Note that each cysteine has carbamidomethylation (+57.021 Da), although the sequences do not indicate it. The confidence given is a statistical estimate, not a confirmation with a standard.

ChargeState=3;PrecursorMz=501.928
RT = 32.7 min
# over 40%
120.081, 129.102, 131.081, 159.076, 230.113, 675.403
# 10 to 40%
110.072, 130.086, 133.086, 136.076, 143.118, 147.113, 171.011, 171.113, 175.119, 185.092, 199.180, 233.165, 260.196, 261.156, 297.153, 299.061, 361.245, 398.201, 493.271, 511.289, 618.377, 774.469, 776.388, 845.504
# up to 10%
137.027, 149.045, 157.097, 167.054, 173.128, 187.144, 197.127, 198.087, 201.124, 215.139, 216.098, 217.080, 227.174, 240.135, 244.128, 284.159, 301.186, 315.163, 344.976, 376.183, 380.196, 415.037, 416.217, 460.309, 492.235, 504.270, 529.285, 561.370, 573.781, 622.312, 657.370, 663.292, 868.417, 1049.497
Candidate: LFPPSSEELKDNK
Posterior probability: 0.99
Close rivals: none found
Formula: C67H106N16O23
Theoretical neutral mass: 1502.7617 Da
Bonds covered: 7 of 12
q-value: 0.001
Specificity: one end was not made by the enzyme
Order not shown by the fragments: L1-F2, S5-L9
Ion assignments: immonium F = 120.081, y1-H2O = 129.102, y1-NH3 = 130.086, y2^2+ = 131.081, y1 = 147.113, a2 = 233.165, y2-NH3 = 244.128, b2 = 261.156, y3 = 376.183, y4 = 504.270, y10^2+ = 573.781, b11^2+ = 622.312, y9 = 1049.497

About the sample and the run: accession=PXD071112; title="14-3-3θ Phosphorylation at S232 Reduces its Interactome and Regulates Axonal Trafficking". Derived from Mus musculus. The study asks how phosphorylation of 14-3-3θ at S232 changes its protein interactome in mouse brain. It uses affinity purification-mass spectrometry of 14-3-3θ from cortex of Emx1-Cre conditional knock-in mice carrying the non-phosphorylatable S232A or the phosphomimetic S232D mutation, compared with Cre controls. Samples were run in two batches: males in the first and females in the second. Recorded for this sample: material: cerebral cortex; genotype: Cre control; sex: male; time: 3 months of age; extract: anti-14-3-3θ immunoprecipitation. The digesting enzyme was trypsin. Fragmentation was carried out by HCD, with LTQ Orbitrap Velos as the instrument.